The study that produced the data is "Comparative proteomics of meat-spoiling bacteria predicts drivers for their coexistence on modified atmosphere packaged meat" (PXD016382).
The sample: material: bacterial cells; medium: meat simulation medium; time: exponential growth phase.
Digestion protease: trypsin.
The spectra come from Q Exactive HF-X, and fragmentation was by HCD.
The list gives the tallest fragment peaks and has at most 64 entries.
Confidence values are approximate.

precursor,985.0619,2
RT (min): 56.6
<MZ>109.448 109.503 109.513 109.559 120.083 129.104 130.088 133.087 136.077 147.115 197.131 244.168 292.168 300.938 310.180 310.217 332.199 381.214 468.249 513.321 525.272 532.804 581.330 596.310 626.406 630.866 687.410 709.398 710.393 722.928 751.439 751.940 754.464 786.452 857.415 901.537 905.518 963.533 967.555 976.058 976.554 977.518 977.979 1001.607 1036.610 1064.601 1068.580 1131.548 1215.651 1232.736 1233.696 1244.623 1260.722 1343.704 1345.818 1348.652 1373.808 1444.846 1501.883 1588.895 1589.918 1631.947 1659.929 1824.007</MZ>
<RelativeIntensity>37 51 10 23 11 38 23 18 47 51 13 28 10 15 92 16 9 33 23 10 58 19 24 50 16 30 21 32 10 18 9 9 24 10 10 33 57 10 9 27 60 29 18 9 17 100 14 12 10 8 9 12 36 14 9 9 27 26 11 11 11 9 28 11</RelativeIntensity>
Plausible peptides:
#1 RATLALQFYPVLAGSAYK | near certain, 99%
Molecular formula: C93H145N23O24
Error: +13.2 ppm
Bond coverage: 13 of 17
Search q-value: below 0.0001
Peak annotations: 120.08: imm. F | 129.10: y1-H2O+ | 130.09: y1-NH3+ | 136.08: imm. Y | 147.12: y1+ | 197.13: internal-PV | 292.17: y2-H2O+ | 310.18: y2+ | 310.22: internal-PVL | 381.21: y3+ | 468.25: y4+ | 513.32: b5+ | 525.27: y5+ | 532.80: b9++ | 581.33: b10++ | 596.31: y6+ | 626.41: b6+ | 630.87: b11++ | 687.41: b12++ | 709.40: y7+ | 722.93: b13++ | 751.44: b14++ | 751.94: b14++ M+1 | 754.46: b7+ | 901.54: b8+ | 905.52: y9+ | 976.06: precursor-H2O++ | 976.55: precursor-NH3++ | 1036.61: a9+ | 1064.60: b9+ | 1068.58: y10+ | 1215.65: y11+ | 1260.72: b11+ | 1343.70: y12+ | 1345.82: a12+ | 1373.81: b12+ | 1444.85: b13+ | 1501.88: b14+ | 1588.90: b15+ | 1631.95: a16+ | 1659.93: b16+